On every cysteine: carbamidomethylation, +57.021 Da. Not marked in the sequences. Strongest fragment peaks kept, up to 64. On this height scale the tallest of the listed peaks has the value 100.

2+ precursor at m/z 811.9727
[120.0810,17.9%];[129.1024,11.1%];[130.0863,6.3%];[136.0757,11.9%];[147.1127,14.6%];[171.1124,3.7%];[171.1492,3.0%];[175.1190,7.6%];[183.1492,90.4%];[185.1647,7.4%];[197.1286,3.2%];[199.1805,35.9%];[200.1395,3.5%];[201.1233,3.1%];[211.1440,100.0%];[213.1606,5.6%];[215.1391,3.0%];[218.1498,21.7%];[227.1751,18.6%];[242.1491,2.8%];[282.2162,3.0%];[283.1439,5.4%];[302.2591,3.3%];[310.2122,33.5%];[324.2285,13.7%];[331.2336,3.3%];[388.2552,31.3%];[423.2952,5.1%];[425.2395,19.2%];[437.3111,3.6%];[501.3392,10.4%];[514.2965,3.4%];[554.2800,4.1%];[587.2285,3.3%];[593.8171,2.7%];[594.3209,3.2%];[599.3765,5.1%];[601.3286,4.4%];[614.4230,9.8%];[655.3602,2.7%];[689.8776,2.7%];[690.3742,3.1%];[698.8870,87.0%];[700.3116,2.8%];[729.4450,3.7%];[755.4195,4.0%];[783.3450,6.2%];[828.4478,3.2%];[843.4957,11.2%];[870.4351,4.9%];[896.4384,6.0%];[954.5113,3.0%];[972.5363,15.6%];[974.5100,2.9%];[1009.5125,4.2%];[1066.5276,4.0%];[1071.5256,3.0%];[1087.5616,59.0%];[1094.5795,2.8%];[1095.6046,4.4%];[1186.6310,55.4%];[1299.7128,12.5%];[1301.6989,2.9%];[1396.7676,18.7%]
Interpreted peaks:
int(LP)	211.14
int(LP-CO)	183.15
y13++	698.89
y10+	1087.56
y11+	1186.63
a2+	199.18
int(PLV)	310.21
y4+	388.26
y2+	218.15
int(PLVD)	425.24
y13+	1396.77
b2+	227.18
y9+	972.54
y1+	147.11
b3+	324.23
y12+	1299.71
y8+	843.50
y1-H2O+	129.10
y5+	501.34
y6+	614.42
int(LV-CO)	185.16
y1-NH3+	130.09
int(LV)	213.16
int(LPLV)	423.30
b9+	1009.51
int(PLVDE)	554.28
int(IG)	171.11
y7+	729.45
b4+	437.31
y2-H2O+	200.14
y3+	331.23
y11++ 13C	594.32
y2-NH3+	201.12
y13-NH3++	690.37
int(GLA)	242.15
y11++	593.82
y13-H2O++	689.88
Sequence: LLPLVDENDLIGLAK, 0.99
Formula: C74H127N17O23 | Monoisotopic mass: 1621.9291 Da | Intensity explained: 85% | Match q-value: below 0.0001 | Precursor neutral mass: 1621.931 Da

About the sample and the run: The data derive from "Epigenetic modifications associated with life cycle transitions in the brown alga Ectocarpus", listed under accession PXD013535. This one is from Ectocarpus siliculosus. Experimental condition: strain: Ec32; material: histones from isolated nuclei; extract: acid-extracted histones, SDS-PAGE gel band, protease digest. enzyme=trypsin. The measurements used Q Exactive HF-X as the mass spectrometer and HCD for fragmentation.